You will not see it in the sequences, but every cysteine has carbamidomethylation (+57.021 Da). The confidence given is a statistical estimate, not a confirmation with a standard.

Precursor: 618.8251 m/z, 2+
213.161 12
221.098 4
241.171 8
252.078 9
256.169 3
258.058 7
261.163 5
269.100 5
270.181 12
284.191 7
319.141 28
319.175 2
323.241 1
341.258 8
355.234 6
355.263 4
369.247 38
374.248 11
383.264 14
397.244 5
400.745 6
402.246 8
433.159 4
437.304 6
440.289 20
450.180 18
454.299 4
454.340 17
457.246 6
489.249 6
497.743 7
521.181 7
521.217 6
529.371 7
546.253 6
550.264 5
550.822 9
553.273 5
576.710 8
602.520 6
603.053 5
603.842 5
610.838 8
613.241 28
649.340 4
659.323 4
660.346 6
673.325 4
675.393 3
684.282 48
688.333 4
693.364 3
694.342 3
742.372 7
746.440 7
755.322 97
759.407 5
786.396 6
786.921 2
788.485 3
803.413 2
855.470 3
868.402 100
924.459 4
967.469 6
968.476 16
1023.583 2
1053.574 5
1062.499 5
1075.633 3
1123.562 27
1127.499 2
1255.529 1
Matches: {"IGVVIAAYMHY": "almost certain"}
Modified residues: none
Mass error: -1.3 ppm
Backbone bonds with an ion: 8 of 10
Source protein: Tensin-1 (TNS1, Q9HBL0)
Position in protein: 245-255
Neutral mass: 1235.636 Da
Peaks accounted for:
213.16,int. VI
270.18,b3
319.14,y2
355.23,int. VIAA
369.25,b4
383.26,int. VVIA
450.18,y3
613.24,y4
684.28,y5
755.32,y6
868.40,y7
967.47,y8
1123.56,y10

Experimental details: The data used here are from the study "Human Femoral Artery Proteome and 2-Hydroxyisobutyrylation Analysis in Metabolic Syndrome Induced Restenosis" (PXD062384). organism=Homo sapiens. Protein cleavage by trypsin. Measurements were performed with timsTOF Pro as the instrument. Peaks come from MaxQuant's processed lists, in which most multiply charged fragments are given as 1+.